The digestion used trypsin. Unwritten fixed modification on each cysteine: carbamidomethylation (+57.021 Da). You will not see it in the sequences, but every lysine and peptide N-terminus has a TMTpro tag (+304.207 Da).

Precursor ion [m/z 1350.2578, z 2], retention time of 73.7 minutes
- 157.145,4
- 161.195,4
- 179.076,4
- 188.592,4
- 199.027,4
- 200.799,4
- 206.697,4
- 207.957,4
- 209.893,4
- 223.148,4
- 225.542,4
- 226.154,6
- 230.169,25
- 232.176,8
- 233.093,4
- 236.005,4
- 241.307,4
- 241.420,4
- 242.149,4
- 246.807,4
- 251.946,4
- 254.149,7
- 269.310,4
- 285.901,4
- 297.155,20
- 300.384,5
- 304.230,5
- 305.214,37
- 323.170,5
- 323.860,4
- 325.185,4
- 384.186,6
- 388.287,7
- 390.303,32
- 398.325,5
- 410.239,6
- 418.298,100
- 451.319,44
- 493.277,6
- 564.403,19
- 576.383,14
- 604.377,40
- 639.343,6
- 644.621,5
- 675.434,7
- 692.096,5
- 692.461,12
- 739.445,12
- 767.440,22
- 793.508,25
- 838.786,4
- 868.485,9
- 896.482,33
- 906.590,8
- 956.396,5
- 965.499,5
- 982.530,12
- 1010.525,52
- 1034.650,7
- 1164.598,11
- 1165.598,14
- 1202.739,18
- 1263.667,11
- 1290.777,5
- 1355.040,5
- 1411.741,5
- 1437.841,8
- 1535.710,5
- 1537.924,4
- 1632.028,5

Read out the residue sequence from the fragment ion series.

The uncharged mass of the precursor at m/z 1350.2578 (2+) is 2698.501 Da.

y-ion ladder, read starting at the C-terminus, from H2O plus a proton (19.018):
y1 451.319: +432.301 = K(+304.21)
y2 564.403: +113.084 = L/I
y3 692.461: +128.058 = Q
y4 793.508: +101.047 = T
y5 906.590: +113.082 = L/I
y6 1034.650: +128.060 = Q
y8 1202.739: +168.089 = a gap, perhaps A + P
Last y -> MH+ (whole peptide): 1496.77 = residues not identified by this step

Stepping through the b ions from the N-terminus, beginning from a proton (1.007):
b1 418.298: +417.291 = L/I with the terminal +304.21
b2 604.377: +186.079 = W
b3 767.440: +163.063 = Y
b4 896.482: +129.042 = E
b5 1010.525: +114.043 = N
b7 1164.598: +154.073 = a gap, perhaps G + P
b8 1263.667: +99.069 = V

Joining the ladders at b 1263.667 and y 1202.739: 234.11 = a gap, perhaps A + Y, or F + S, or H + P

Combined: LWYEN[gap 154.073]V[gap 234.11][gap 168.089]QLTQLK. These steps give only the mass of each gap. I and L are not distinguished.

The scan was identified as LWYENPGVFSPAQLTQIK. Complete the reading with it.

154.073: PG, 154.074 by calculation
234.11: FS, 234.100 by calculation
168.089: PA, 168.090 by calculation
The peptide's calculated mass is 2698.498 Da.

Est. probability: 99%
Fragment assignments: 451.319 y1 +K | 564.403 y2 +I | 692.461 y3 +Q | 793.508 y4 +T | 906.590 y5 +L | 1034.650 y6 +Q | 1202.739 y8 +PA | 418.298 b1 +L | 604.377 b2 +W | 767.440 b3 +Y | 896.482 b4 +E | 1010.525 b5 +N | 1164.598 b7 +PG | 1263.667 b8 +V | 675.434 y3-17 | 390.303 a1 | 576.383 a2 | 739.445 a3 | 868.485 a4 | 982.530 a5 | 242.149 internal QL | 254.149 internal PGV | 297.155 internal PAQ | 384.186 internal SPAQ | 410.239 internal PAQL | 639.343 internal PAQLTQ | 305.214 whole tag | 1165.598 b7 13C